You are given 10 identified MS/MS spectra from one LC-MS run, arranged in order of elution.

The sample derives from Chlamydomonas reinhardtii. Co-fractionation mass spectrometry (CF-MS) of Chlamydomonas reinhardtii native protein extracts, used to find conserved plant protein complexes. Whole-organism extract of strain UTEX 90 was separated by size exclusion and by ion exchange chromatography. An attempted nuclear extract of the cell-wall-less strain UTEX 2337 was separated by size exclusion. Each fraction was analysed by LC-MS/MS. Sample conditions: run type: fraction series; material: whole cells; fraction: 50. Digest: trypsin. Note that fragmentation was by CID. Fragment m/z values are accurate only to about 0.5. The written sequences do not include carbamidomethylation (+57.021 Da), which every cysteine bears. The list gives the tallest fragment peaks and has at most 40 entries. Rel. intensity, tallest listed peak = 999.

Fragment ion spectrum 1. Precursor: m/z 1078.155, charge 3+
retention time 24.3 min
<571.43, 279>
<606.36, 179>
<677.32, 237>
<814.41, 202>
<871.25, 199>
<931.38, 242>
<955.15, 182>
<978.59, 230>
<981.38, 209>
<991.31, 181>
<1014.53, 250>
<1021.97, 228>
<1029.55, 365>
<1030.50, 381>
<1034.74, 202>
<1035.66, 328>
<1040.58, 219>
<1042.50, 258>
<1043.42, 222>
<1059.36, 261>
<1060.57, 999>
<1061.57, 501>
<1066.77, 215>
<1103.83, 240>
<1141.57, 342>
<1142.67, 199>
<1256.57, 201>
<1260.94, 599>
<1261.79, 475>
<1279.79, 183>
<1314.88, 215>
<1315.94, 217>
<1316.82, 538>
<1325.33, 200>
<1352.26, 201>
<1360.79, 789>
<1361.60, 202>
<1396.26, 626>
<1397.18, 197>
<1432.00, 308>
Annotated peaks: 606.36: y6 | 677.32: y7 | 814.41: y8 | 1141.57: y12 | 571.43: y12^2+ | 1256.57: y13 | 871.25: y18^2+ | 1103.83: y22^2+ | 1260.94: y25^2+ | 1059.36: y33^3+ | 1142.67: y12 isotope
Potential peptides:
#1 GGGEAAAAQGQEHAQEGEVQADAGAQHATAGTTR (fairly confident)
PTMs: none
Calculated mass: 3231.4525 Da
Matched intensity: 24%
Measured neutral mass: 3231.443 Da

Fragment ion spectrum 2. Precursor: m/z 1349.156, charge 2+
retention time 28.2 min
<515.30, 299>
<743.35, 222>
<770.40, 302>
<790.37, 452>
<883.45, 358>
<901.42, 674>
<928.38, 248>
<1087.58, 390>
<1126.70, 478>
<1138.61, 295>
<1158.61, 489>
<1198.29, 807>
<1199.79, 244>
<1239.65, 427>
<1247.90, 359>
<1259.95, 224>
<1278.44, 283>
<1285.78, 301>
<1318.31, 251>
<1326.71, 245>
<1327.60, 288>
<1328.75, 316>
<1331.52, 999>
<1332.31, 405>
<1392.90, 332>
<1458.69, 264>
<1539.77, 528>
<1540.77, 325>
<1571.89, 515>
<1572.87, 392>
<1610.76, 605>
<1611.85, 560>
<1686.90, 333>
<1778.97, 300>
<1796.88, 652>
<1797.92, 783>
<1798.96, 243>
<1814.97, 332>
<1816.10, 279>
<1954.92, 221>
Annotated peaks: 515.30: y5 | 743.35: y8 | 901.42: y10 | 1087.58: y12 | 1158.61: y13 | 1458.69: y16 | 1571.89: y17 | 1686.90: y18 | 1814.97: y19 | 1278.44: y26^2+ | 883.45: b9 | 1126.70: b11 | 1239.65: b12 | 1326.71: b13 | 1539.77: b15 | 770.40: b15^2+ | 1610.76: b16 | 1796.88: b18 | 1954.92: b20 | 1198.29: b25^2+ | 1247.90: b26^2+ | 1540.77: b15 isotope | 1572.87: y17 isotope | 1611.85: b16 isotope | 1816.10: y19 isotope
Potential peptides:
#1 AASSQVHSDKDLSNVASVSAGGNPDVGK (fairly confident)
PTMs: none
Calculated mass: 2696.3002 Da
Matched intensity: 65%
Measured neutral mass: 2696.297 Da

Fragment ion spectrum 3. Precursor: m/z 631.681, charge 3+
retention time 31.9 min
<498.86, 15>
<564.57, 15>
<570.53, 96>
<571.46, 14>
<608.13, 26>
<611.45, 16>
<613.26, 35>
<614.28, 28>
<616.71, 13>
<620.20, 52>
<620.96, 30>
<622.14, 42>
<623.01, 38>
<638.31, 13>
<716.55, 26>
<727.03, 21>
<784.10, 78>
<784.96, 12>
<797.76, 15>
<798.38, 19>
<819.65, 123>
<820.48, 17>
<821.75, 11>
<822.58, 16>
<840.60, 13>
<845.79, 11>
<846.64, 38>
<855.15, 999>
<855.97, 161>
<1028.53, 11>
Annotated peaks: 620.20: y11^2+ | 727.03: y13^2+ | 784.10: y14^2+ | 819.65: y15^2+ | 855.15: y16^2+ | 608.13: y17^3+ | 570.53: y16^3+ or y10^2+
Potential peptides:
#1 AIAANNVVLETPPNADKR (fairly confident)
PTMs: none
Calculated mass: 1892.0116 Da
Matched intensity: 70%
Measured neutral mass: 1892.021 Da

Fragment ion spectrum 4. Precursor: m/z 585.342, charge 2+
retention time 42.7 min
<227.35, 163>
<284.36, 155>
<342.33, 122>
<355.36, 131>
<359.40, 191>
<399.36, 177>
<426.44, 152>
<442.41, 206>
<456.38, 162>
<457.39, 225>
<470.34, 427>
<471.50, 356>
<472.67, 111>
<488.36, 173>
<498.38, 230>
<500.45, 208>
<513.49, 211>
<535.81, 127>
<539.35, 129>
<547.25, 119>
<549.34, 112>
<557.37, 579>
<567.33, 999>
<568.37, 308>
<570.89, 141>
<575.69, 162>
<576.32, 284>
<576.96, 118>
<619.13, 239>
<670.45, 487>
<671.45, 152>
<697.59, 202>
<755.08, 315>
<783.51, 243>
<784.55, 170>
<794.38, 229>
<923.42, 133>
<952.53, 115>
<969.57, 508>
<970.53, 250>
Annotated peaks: 670.45: y6 | 783.51: y7 | 969.57: y9 | 535.81: y10^2+ | 500.45: b5 | 952.53: b9 | 576.32: precursor-H2O^2+ | 671.45: y6 isotope | 970.53: y9 isotope
Potential peptides:
#1 VTGELPIEIAK (confident)
PTMs: none
Calculated mass: 1168.6703 Da
Matched intensity: 25%
Measured neutral mass: 1168.669 Da

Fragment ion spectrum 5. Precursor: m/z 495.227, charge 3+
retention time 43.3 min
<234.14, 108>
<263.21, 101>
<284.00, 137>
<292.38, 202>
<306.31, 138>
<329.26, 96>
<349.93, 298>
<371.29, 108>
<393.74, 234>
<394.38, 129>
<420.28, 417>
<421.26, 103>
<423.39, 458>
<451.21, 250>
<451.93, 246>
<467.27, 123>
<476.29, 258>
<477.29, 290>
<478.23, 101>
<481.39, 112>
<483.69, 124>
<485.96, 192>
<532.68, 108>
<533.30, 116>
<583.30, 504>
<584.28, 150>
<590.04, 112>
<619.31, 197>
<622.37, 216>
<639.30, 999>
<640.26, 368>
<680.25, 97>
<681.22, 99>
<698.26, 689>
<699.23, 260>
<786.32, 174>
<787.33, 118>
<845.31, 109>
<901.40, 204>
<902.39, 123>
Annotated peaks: 306.31: y2 | 420.28: y3 | 583.30: y4 | 292.38: y4^2+ | 698.26: y5 | 349.93: y5^2+ | 845.31: y6 | 423.39: y6^2+ | 329.26: b3 | 476.29: b4 | 639.30: b5 | 786.32: b6 | 393.74: b6^2+ | 901.40: b7 | 451.21: b7^2+ | 532.68: b8^2+ | 590.04: b9^2+ | 680.25: y5-H2O | 421.26: y3 isotope | 584.28: y4 isotope | 640.26: b5 isotope | 699.23: y5 isotope | 902.39: b7 isotope
Potential peptides:
#1 KAEFYFDYNMR (confident)
PTMs: none
Calculated mass: 1482.6602 Da
Matched intensity: 72%
Measured neutral mass: 1482.659 Da

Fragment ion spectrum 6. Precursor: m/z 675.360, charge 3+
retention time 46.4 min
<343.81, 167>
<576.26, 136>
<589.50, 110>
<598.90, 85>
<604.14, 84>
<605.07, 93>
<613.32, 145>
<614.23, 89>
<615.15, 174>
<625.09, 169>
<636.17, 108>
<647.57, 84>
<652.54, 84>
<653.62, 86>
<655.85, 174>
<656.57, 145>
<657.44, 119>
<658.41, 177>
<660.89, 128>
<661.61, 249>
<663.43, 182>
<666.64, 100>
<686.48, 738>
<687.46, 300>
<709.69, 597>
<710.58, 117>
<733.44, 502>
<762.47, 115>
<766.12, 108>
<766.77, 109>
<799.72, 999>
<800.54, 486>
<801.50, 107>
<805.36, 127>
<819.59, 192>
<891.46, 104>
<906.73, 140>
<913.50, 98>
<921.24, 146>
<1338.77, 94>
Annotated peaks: 589.50: y5 | 686.48: y6 | 343.81: y6^2+ | 799.72: y7 | 913.50: y9 | 805.36: y15^2+ | 1338.77: b13 | 709.69: b14-H2O^2+ | 613.32: b12^2+ or b6-NH3 | 800.54: y7 isotope
Potential peptides:
#1 MKGVTIGNFYGGIPVTQNK (fairly confident)
PTMs: none
Calculated mass: 2023.0561 Da
Matched intensity: 45%
Measured neutral mass: 2023.058 Da

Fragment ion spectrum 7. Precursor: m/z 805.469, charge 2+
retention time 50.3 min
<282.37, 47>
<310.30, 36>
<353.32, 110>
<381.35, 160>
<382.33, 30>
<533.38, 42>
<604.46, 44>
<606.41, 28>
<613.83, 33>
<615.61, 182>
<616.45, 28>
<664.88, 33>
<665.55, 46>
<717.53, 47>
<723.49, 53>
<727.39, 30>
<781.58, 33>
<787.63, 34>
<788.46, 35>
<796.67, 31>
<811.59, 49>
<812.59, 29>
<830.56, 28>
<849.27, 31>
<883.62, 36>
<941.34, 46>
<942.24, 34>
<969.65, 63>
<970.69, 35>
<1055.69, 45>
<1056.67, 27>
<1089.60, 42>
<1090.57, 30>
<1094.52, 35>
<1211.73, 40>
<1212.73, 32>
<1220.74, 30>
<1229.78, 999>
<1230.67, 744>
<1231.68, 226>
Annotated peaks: 811.59: y8 | 969.65: y10 | 1229.78: y12 | 282.37: b3 | 381.35: b4 | 1211.73: y12-H2O | 781.58: b8-H2O | 353.32: a4 | 615.61: y6 or y12^2+ | 796.67: precursor-H2O^2+ | 382.33: b4 isotope | 812.59: y8 isotope | 970.69: y10 isotope | 1230.67: y12 isotope
Potential peptides:
#1 APLVPYGTPVVNALAK (fairly confident)
PTMs: none
Calculated mass: 1608.9239 Da
Matched intensity: 69%
Measured neutral mass: 1608.923 Da

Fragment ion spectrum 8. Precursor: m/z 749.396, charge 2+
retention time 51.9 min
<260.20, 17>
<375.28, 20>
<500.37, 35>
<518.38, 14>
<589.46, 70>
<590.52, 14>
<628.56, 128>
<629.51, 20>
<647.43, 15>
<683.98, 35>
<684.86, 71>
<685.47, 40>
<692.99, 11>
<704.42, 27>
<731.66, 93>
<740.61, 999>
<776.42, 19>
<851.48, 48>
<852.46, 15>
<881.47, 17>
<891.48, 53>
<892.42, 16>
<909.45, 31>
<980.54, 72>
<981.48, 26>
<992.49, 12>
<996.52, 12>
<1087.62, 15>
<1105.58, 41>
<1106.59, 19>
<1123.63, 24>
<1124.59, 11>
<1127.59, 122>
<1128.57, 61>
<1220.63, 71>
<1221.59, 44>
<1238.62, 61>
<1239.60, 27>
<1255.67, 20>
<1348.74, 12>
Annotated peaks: 260.20: y2 | 375.28: y3 | 589.46: y5 | 704.42: y6 | 851.48: y7 | 980.54: y8 | 1127.59: y9 | 628.56: y10^2+ | 684.86: y11^2+ | 518.38: b4 | 909.45: b7 | 1123.63: b9 | 683.98: b11^2+ | 500.37: b4-H2O | 776.42: b6-H2O | 891.48: b7-H2O | 992.49: b8-H2O | 1105.58: b9-H2O | 1220.63: b10-H2O | 1348.74: b11-H2O | 740.61: precursor-H2O^2+ | 590.52: y5 isotope | 852.46: y7 isotope | 981.48: y8 isotope | 1124.59: b9 isotope | 1128.57: y9 isotope
Potential peptides:
#1 EIKFEFDTIDKL (confident)
PTMs: none
Calculated mass: 1496.7763 Da
Matched intensity: 83%
Measured neutral mass: 1496.777 Da

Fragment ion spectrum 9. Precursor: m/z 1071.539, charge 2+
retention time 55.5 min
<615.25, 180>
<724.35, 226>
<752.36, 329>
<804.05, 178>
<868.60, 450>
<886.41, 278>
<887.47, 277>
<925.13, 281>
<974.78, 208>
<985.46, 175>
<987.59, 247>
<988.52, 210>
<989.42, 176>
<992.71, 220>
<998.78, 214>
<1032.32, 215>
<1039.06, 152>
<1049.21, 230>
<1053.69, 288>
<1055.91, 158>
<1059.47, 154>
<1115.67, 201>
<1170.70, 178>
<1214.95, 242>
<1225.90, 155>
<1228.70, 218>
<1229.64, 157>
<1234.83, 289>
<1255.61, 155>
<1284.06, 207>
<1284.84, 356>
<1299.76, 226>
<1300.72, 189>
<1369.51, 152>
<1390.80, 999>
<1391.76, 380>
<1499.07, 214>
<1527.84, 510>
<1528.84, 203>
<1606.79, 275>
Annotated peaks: 992.71: y8 | 1390.80: y12 | 1527.84: y13 | 615.25: b5 | 752.36: b6 | 1606.79: b14 | 804.05: b14^2+ | 925.13: b16^2+ | 724.35: a6 | 868.60: y15^2+ or b15^2+ | 1391.76: y12 isotope | 1528.84: y13 isotope
Potential peptides:
#1 FCVHAHPTLSEVLDELFK (fairly confident)
PTMs: only the fixed ones
Calculated mass: 2141.0616 Da
Matched intensity: 42%
Measured neutral mass: 2141.063 Da

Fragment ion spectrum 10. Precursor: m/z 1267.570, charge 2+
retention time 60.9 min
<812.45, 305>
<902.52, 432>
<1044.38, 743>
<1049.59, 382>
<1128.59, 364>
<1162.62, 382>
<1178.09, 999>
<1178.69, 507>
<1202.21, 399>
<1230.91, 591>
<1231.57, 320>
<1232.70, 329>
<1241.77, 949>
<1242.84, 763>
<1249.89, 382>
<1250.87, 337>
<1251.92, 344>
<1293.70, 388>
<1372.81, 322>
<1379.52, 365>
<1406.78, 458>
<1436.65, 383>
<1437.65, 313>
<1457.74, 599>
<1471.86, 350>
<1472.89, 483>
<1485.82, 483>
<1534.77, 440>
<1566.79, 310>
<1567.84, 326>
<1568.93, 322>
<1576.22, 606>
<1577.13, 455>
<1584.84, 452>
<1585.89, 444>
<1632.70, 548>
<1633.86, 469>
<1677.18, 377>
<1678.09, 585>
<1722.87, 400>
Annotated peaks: 902.52: y8 | 1049.59: y9 | 1178.69: y10 | 1293.70: y11 | 1406.78: y12 | 1534.77: y13 | 1722.87: y15 | 812.45: b6 | 1128.59: b9 | 1241.77: b10 | 1485.82: b12 | 1632.70: b13 | 1242.84: b10 isotope | 1633.86: b13 isotope
Potential peptides:
#1 DIEQYYSTQIDEM[+15.9949]PM[+15.9949]NVAELI (fairly confident)
PTMs: oxidation on M13 and oxidation on M15
Calculated mass: 2533.1240 Da
Matched intensity: 37%
Measured neutral mass: 2533.125 Da